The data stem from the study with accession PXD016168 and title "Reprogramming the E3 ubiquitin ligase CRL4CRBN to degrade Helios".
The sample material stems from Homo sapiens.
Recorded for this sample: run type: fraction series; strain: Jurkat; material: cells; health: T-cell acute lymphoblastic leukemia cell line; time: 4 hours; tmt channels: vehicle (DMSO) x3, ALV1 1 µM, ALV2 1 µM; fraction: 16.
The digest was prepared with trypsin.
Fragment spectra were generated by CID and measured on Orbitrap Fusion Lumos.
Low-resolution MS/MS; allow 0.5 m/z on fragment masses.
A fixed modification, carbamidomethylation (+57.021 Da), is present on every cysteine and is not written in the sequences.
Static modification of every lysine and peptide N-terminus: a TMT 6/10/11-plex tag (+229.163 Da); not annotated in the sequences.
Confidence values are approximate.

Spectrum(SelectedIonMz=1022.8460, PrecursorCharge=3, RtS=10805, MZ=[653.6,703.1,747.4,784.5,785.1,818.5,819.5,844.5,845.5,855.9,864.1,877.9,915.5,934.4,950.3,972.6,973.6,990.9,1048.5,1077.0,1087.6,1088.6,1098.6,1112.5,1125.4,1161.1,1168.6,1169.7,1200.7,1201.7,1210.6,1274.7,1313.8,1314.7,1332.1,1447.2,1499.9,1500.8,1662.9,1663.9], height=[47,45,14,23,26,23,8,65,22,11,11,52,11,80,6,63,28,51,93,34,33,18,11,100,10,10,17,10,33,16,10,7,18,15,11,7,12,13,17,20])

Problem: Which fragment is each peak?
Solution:
y7	844.5
y10	1087.6
y11	1200.7
y12	1313.8
y13	1499.9
y14	1662.9
y16^2	950.3
y20^2	1125.4
b5	818.5
b9	1168.6
b10^2	653.6
b11^2	703.1
b12^2	784.5
b13^2	877.9
b14^2	934.4
b15^2	990.9
b18^2	1112.5
b22^2	1332.1
b24^2	1447.2
y6 or b4	747.4
y8 or b6	915.5
y9 or b7	972.6
y18^2 or b16^2	1048.5
y19^2 or b17^2	1077.0
b5 iso1	819.5
y7 iso1	845.5
y10 iso1	1088.6
b9 iso1	1169.7
y11 iso1	1201.7
y12 iso1	1314.7
y13 iso1	1500.8
y14 iso1	1663.9

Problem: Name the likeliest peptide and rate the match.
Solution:
1) CEVEAPGPVHVYWLLDGAPVQDTER (99%)

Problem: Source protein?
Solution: Inactive tyrosine-protein kinase 7 (PTK7, Q13308), residues 53 to 77.